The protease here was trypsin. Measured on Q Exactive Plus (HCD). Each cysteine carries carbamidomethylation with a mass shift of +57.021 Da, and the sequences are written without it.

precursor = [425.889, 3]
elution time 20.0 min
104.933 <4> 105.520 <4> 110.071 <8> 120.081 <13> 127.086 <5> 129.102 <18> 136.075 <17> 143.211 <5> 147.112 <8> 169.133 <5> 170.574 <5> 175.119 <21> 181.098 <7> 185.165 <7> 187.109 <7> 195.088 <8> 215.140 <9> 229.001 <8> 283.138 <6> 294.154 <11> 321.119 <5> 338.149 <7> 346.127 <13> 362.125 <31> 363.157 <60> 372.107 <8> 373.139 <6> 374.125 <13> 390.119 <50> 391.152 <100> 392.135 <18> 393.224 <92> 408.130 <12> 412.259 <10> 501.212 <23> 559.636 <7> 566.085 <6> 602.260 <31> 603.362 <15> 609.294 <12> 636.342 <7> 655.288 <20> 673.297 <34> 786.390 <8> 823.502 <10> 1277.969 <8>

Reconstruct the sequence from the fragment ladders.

At charge 3+, a precursor m/z of 425.889 gives a neutral mass of 1274.645 Da.

y series | from C-terminus | start H2O + H+ (19.018):
y1 175.119: +156.101 = R
y2 338.149: +163.030 = M(+31.99)
y3 501.212: +163.063 = Y
y4 602.260: +101.048 = T
y5 673.297: +71.037 = A
Delta mass, final y ion to intact peptide (MH+): 602.36 = a gap, not read here

b ladder, read from the N-terminal end, beginning with a proton (1.007):
b2 195.088: +194.081 = a gap, perhaps G + H
b3 294.154: +99.066 = V
b4 393.224: +99.070 = V
b6 603.362: +210.138 = a gap, perhaps L/I + P

From these steps alone: (194.081 Da)VV(210.138 Da)ATYM[+31.9898]R.

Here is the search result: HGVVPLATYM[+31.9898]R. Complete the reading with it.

HG accounts for the 194.081 gap (calc. 194.080).
PL accounts for the 210.138 gap (calc. 210.137).
Calculated mass 1274.644 Da; observed 1274.645 Da.

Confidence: high
Peak assignments: 110.071 [imm(H)], 136.075 [imm(Y)], 175.119 [y(1)], 195.088 [b(2)], 294.154 [b(3)], 321.119 [y(2)-NH3], 338.149 [y(2)], 393.224 [b(4)], 501.212 [y(3)], 602.260 [y(4)], 603.362 [b(6)], 655.288 [y(5)-H2O], 673.297 [y(5)]